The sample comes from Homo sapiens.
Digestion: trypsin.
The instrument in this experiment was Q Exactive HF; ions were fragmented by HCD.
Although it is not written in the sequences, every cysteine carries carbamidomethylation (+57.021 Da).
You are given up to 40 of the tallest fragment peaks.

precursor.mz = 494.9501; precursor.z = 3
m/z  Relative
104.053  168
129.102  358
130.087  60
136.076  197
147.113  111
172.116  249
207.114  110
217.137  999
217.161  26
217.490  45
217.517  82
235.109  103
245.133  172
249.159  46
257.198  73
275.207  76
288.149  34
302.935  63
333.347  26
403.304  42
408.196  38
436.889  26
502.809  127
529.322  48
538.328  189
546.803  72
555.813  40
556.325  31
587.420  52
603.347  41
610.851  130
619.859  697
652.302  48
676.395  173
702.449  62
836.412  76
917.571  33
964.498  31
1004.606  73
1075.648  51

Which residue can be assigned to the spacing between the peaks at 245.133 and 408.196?
Delta = 163.063; match: tyrosine (Y) (residue mass 163.063).

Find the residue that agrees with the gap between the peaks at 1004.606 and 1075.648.
The match is alanine (A): gap 71.042, residue mass 71.037.

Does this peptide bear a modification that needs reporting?
No, nothing to report.

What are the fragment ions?
  147.113 y1 +K
  275.207 y2 +K
  403.304 y3 +K
  587.420 y5 +AI
  702.449 y6 +D
  917.571 y8 +SK
  1004.606 y9 +S
  502.809 y9^2
  1075.648 y10 +A
  538.328 y10^2
  619.859 y11^2 +Y
  676.395 y12^2 +I
  245.133 b2 +MI
  408.196 b3 +Y
  129.102 y1-H2O
  130.087 y1-NH3
  257.198 y2-H2O
  529.322 y10-H2O^2
  610.851 y11-H2O^2
  217.137 a2
  207.114 internal-YA-CO
  235.109 internal-YA
  104.053 Imm-M
  136.076 Imm-Y

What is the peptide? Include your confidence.
MIYASSKDAIKKK
Confidence: confident

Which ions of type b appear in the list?
b2 and b3.

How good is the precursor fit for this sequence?
m/z (calc) = 494.9498; error = +0.6 ppm.